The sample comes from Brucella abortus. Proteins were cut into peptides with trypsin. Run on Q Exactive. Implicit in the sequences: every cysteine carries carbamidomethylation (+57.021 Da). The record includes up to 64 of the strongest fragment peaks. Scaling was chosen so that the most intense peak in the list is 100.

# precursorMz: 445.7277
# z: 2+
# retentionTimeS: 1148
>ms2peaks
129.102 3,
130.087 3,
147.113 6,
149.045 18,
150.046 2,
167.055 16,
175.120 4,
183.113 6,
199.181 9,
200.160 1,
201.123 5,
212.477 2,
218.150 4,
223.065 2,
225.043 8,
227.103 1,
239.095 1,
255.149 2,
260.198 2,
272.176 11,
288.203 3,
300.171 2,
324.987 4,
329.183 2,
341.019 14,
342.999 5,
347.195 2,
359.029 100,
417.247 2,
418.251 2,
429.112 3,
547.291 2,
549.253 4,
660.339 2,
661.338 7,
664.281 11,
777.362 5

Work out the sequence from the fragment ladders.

The precursor ion (m/z 445.7277, charge 2+) has a neutral mass of 889.441 Da.

y ladder as read from the C-terminus, with water plus a proton (19.018) as the base:
y1 147.113: +128.095 = K
y2 218.150: +71.037 = A
y3 347.195: +129.045 = E
y5 549.253: +202.058 = a mass that would fit A + M, or D + S
y6 664.281: +115.028 = D
y7 777.362: +113.081 = L/I
Last y -> MH+ (whole peptide): 113.09 = L/I

Putting the steps together: LLD{202.058}EAK. This is not a full sequence. Mass does not tell L from I, so L stands for either.

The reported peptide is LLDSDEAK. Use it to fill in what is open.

- SD: calculated 202.059, observed 202.058
The whole peptide comes to 889.439 Da, against 889.441 measured.

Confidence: 0.99
Peak labels: 664.281 y6, 199.181 a2, 147.113 y1, 777.362 y7, 201.123 y2-NH3, 549.253 y5, 218.150 y2, 129.102 y1-H2O, 130.087 y1-NH3, 329.183 y3-H2O, 347.195 y3